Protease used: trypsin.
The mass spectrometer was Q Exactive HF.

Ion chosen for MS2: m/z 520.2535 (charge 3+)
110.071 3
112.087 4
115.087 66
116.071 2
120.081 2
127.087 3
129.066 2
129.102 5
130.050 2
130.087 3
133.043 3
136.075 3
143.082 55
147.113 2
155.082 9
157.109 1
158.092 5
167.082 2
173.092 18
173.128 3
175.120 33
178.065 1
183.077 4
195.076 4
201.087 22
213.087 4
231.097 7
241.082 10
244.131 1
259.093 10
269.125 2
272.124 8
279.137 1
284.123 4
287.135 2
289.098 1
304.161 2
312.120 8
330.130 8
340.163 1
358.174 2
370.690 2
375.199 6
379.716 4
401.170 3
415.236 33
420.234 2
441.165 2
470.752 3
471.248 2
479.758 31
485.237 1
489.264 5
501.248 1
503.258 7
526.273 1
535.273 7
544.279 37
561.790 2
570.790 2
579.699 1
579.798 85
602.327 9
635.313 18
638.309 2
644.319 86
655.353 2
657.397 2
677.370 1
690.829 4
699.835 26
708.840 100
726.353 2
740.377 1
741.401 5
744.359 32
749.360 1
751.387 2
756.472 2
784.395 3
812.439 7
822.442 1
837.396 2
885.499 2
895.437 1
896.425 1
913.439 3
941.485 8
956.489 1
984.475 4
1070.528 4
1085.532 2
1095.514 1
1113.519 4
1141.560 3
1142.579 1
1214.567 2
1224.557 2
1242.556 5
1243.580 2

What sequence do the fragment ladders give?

Converting the precursor at m/z 520.2535 (3+) to neutral mass gives 1557.739 Da.

y series | from C-terminus | start H2O + H+ (19.018):
y1 175.120: +156.102 = R
y2 304.161: +129.041 = E
y3 375.199: +71.038 = A
y4 503.258: +128.059 = Q
y5 602.327: +99.069 = V
Taking the last y ion from MH+ leaves 956.42 = residues not identified by this step

For the b series, read from the N-terminus and start from a proton (1.007):
b2 143.082: +142.075 = a mass that would fit A + A
b3 272.124: +129.042 = E
b4 401.170: +129.046 = E

Across the two ladders, b 401.170 to the complement of y 602.327: 556.26 = residues not identified by this step

So far the sequence reads <gap 142.075>EE<gap 556.26>VQAER, with masses in place of the unread parts.

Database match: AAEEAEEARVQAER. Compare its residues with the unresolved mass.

142.075 Da is AA, whose residues add up to 142.074.
556.26 Da is AEEAR, whose residues add up to 556.261.
The whole peptide comes to 1557.738 Da, against 1557.739 measured.

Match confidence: 0.99
Peak identities: [(112.09, "imm R-NH3"), (115.09, "a2"), (143.08, "b2"), (157.11, "y1-H2O"), (158.09, "y1-NH3"), (173.09, "int(AE-CO)"), (175.12, "y1"), (183.08, "int(AE-H2O)"), (201.09, "int(AE)"), (231.10, "int(EE-CO)"), (241.08, "int(EE-H2O)"), (244.13, "a3"), (259.09, "int(EE)"), (272.12, "b3"), (287.14, "y2-NH3"), (304.16, "y2"), (312.12, "int(AEE-H2O)"), (330.13, "int(AEE)"), (358.17, "y3-NH3"), (375.20, "y3"), (379.72, "y6++"), (401.17, "b4"), (415.24, "y7++"), (470.75, "y8-H2O++"), (471.25, "y8-NH3++"), (479.76, "y8++"), (503.26, "y4"), (535.27, "y9-H2O++"), (544.28, "y9++"), (570.79, "y10-H2O++"), (579.80, "y10++"), (602.33, "y5"), (635.31, "y11-H2O++"), (644.32, "y11++"), (699.84, "y12-H2O++"), (708.84, "y12++"), (741.40, "y6-NH3"), (744.36, "y13++"), (812.44, "y7-NH3"), (941.49, "y8-NH3"), (1070.53, "y9-NH3"), (1141.56, "y10-NH3")]